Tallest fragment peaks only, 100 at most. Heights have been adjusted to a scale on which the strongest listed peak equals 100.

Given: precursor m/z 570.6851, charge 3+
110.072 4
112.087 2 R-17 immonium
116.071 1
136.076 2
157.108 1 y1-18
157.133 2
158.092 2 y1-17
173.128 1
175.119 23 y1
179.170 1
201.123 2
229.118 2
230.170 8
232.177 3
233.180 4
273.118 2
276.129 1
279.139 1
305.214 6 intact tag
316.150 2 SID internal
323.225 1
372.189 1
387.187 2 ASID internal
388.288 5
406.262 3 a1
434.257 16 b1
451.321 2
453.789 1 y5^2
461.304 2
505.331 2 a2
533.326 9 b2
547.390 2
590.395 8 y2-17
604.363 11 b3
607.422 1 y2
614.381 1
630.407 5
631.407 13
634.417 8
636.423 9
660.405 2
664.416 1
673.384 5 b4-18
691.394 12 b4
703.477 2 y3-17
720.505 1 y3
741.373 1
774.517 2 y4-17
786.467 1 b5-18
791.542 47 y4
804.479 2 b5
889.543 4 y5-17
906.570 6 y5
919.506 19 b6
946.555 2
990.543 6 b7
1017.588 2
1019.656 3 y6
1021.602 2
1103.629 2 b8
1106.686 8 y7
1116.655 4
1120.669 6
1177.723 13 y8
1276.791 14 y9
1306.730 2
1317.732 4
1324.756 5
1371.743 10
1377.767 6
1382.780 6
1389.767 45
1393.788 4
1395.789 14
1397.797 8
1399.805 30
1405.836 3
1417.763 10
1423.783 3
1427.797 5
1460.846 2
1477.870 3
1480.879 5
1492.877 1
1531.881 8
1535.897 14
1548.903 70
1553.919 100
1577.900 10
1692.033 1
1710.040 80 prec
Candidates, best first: {"(+304.21)-EVASIDAIK(+304.21)R": "99%"}
Modifications: a TMTpro tag on the N-terminus and a TMTpro tag on K9
Molecular formula: C63[13C]14H134N16[15N]4O22
Bonds covered: 9 of 9
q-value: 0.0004
Source protein: Plectin isoform X1 (LOC103048428, A0A9F3QTW4)
Location: 3019-3028
Protein's organism: Python bivittatus
Measured neutral mass: 1709.033 Da
Residues the ladder does not order: none

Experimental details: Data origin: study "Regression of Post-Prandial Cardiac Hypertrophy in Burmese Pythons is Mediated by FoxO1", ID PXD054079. The sample originates from Python bivittatus. Recorded for this sample: material: heart ventricle tissue; mixed: pooled feeding timepoints (TMT multiplex). Cleaved with trypsin. Spectrometer: Q Exactive HF-X. The software merged each recognised isotope cluster into one peak at charge 1.